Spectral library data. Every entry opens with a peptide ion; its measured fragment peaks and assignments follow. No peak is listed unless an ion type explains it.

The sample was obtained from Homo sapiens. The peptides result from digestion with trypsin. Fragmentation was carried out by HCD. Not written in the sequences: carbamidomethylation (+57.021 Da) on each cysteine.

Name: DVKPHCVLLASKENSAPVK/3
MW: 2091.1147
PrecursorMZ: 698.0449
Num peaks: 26
129.1021 100 y(1)-H2O
130.0861 9 y(1)-NH3
147.1130 18 y(1)
187.1076 33 a(2)
216.1343 7 SK internal
235.1187 22 PH internal
343.2335 29 y(3)
369.1727 15 b(6)^2+
395.1494 8 PHC internal
418.7072 12 b(7)^2+
436.7452 5 y(8)^2+
475.2497 8 b(8)^2+
494.2162 9 PHCV internal
607.3012 15 PHCVL internal
615.3452 7 y(6)
720.3862 8 PHCVLL internal
744.3900 15 y(7)
826.9434 7 y(15)^2+
872.4813 7 y(8)
949.4899 8 b(8)
959.5147 25 y(9)
1030.5532 21 y(10)
1143.6339 9 y(11)
1256.7085 9 y(12)
1355.7773 6 y(13)
1515.8123 7 y(14)
How sure: very strong

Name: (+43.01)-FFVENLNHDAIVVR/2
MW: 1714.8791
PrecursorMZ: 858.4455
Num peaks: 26
110.0714 14 immonium H
120.0808 97 immonium F
163.0864 36 a(1)
175.1187 35 y(1)
191.0812 100 b(1)
219.1487 15 FV-CO internal
229.1187 9 VE internal
244.0927 4 EN internal
247.1436 10 FV internal
257.1602 3 y(2)-NH3
274.1872 4 y(2)
310.1538 4 a(2)
338.1494 68 b(2)
343.1612 6 VEN internal
373.2552 16 y(3)
405.2321 4 y(7)^2+
409.2198 4 a(3)
437.2168 17 b(3)
557.3752 36 y(5)
575.8185 5 y(10)^2+
672.4014 15 y(6)
809.4597 25 y(7)
923.5064 28 y(8)
1150.6254 12 y(10)
1262.6438 5 y(11)-NH3
1279.6648 14 y(11)
How sure: very strong